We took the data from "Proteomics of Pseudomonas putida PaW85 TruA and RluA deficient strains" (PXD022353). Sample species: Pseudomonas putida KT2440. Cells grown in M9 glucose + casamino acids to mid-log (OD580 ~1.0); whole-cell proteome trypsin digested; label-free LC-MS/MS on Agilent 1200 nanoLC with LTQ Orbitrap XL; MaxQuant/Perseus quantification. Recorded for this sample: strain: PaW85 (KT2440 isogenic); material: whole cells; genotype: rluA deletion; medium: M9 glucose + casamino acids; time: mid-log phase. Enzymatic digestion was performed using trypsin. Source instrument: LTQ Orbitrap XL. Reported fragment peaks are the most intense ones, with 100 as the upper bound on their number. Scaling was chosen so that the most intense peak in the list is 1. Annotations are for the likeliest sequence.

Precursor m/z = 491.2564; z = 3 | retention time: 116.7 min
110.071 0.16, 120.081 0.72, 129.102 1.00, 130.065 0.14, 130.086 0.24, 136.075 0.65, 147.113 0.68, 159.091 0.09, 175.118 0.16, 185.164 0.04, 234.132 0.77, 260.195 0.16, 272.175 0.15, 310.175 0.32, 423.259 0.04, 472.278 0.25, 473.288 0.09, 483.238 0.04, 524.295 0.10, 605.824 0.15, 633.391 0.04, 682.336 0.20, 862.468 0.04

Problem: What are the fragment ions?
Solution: 129.102 is y1-H2O, 120.081 is imm(F), 147.113 is y1, 136.075 is imm(Y), 310.175 is y2, 130.086 is y1-NH3, 605.824 is y10++, 524.295 is y9++, 423.259 is y3, 633.391 is y5, 862.468 is y7

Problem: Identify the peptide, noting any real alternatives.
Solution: NFYGKDNPLIYK
Posterior probability: 0.99

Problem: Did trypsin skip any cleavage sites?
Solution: The sequence shows 1: after K5.